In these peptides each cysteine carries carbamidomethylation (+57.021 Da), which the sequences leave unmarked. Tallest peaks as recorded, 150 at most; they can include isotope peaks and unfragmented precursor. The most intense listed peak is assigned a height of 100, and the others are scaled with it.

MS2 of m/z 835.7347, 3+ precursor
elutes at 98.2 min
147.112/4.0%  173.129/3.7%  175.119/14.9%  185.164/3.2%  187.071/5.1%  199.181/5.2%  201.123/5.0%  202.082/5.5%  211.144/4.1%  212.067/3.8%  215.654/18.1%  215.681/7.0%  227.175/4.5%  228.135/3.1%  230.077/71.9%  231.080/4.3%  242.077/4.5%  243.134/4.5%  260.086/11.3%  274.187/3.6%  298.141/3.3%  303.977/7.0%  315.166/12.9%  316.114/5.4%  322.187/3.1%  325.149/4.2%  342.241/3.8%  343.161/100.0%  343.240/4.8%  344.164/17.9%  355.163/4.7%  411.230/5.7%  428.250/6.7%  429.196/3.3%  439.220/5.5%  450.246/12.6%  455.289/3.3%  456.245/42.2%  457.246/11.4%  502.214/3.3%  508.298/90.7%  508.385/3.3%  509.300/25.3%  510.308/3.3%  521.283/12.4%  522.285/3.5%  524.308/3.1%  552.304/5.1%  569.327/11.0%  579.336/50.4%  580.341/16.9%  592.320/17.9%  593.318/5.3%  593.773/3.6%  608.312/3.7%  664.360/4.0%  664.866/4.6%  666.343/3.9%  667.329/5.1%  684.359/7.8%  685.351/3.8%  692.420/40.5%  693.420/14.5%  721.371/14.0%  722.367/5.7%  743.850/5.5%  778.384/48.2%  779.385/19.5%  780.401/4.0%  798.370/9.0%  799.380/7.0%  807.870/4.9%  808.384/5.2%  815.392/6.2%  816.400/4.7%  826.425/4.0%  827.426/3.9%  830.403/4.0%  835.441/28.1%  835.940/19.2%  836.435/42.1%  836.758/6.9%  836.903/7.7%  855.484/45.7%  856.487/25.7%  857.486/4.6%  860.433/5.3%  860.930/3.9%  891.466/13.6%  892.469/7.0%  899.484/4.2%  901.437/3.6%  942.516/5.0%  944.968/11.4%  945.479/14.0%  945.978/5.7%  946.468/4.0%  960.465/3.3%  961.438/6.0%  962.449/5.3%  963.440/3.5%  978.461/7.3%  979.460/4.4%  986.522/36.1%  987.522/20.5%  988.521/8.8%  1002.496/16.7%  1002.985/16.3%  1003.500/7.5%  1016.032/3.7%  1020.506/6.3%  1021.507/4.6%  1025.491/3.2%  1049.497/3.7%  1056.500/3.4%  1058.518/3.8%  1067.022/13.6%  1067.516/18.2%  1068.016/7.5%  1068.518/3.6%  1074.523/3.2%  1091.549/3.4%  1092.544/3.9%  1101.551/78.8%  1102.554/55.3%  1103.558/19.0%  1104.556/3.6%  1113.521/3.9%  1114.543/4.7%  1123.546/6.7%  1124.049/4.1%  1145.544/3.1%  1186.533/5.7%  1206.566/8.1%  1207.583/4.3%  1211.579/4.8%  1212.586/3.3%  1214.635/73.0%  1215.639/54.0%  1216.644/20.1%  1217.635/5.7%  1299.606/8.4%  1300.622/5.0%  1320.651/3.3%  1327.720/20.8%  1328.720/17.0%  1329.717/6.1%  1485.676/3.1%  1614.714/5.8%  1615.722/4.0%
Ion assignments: 175.119 -> y1 +R, 322.187 -> y2 +F, 450.246 -> y4 +GA, 521.283 -> y5 +A, 592.320 -> y6 +A, 721.371 -> y7 +E, 778.384 -> y8 +G, 891.466 -> y9 +L, 1020.506 -> y10 +E, 1206.566 -> y12 +GE, 944.968 -> y18 2+, 1002.496 -> y19 2+ +D, 1067.022 -> y20 2+ +E, 1123.546 -> y21 2+ +L, 260.086 -> b3 +DGS, 502.214 -> b5 +LE, 1186.533 -> b11, 593.773 -> b11 2+, 1299.606 -> b12 +L, 1485.676 -> b14 +GE, 1614.714 -> b15 +E, 807.870 -> b15 2+, 1058.518 -> y20-NH3 2+, 1114.543 -> y21-H2O 2+, 242.077 -> b3-H2O, 355.163 -> b4-H2O, 316.114 -> internal GEE, 429.196 -> internal ELGE, 522.285 -> y5 isotope, 593.318 -> y6 isotope, 779.385 -> y8 isotope, 892.469 -> y9 isotope, 1021.507 -> y10 isotope, 1067.516 -> y20 2+ isotope, 1068.016 -> y20 2+ 2nd isotope, 1068.518 -> y20 2+ 3rd isotope, 1124.049 -> y21 2+ isotope, 1615.722 -> b15 isotope
Top candidate: DGSLEDGLNRELGEELGEAAGAFR, probability 0.99
Mods: none
Calculated monoisotopic mass: 2504.1779 Da
Explained intensity: 19%
Backbone bonds with an ion: 15 of 23
Protein: U8 snoRNA-decapping enzyme (NUDT16, A1A4Q9)
Protein's organism: Bos taurus

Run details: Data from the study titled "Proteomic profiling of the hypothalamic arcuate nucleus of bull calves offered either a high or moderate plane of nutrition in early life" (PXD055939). Organism(s): Bos taurus. Recorded for this sample: material: hypothalamic arcuate nucleus. Cleaved with trypsin. Spectra from Q Exactive HF, fragmentation method HCD.